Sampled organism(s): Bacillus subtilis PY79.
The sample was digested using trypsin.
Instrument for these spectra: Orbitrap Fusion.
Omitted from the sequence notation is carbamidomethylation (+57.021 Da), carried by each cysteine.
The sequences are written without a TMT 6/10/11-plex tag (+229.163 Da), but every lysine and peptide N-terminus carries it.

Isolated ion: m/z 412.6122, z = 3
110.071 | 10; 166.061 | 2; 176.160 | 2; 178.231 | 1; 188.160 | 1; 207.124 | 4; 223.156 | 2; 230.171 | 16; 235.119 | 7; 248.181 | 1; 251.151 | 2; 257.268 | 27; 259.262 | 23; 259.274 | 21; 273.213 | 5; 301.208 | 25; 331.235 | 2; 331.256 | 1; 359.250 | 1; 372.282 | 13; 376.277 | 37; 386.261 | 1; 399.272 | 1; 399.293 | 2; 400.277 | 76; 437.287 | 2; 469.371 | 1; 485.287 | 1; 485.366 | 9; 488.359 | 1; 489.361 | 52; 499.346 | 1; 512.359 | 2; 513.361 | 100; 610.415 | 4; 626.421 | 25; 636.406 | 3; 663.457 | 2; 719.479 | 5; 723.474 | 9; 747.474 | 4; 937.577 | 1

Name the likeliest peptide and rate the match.
AVLPHLK
Probability correct: 0.99

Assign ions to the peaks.
376.28 y1; 489.36 y2; 626.42 y3; 723.47 y4; 301.21 b1; 400.28 b2; 513.36 b3; 610.42 b4; 747.47 b5; 359.25 y1-17; 273.21 a1; 372.28 a2; 485.37 a3; 719.48 a5; 207.12 int. PH-28; 223.16 int. HL-28; 235.12 int. PH; 251.15 int. HL; 110.07 immonium H; 230.17 cleaved tag